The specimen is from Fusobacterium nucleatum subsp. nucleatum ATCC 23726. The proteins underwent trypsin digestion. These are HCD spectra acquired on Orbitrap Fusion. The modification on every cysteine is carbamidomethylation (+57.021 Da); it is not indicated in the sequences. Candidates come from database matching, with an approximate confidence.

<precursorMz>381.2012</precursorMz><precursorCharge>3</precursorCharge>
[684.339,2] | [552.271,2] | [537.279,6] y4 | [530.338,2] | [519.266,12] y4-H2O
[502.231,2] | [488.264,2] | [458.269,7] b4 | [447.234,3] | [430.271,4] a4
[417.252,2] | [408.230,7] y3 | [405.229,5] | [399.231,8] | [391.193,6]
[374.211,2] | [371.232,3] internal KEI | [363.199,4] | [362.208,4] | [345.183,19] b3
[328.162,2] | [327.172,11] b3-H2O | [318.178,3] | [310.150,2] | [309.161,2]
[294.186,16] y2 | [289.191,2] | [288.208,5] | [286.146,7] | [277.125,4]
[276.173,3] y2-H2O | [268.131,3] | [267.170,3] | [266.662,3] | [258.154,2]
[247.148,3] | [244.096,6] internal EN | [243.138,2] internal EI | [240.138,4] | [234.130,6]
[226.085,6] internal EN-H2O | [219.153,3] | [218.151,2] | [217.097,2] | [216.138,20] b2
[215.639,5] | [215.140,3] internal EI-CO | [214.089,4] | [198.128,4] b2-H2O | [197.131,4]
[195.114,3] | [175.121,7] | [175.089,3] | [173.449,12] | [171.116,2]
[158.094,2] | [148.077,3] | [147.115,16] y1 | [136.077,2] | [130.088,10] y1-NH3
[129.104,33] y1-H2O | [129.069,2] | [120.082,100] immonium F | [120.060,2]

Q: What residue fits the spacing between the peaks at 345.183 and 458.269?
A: A gap of 113.086 fits leucine or isoleucine (L/I), residue mass 113.084.

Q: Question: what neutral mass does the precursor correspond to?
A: Neutral mass = 3 × (m/z − 1.00728) = 1140.582 Da.

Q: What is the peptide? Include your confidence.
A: {"SKEIFENFK": "99%"}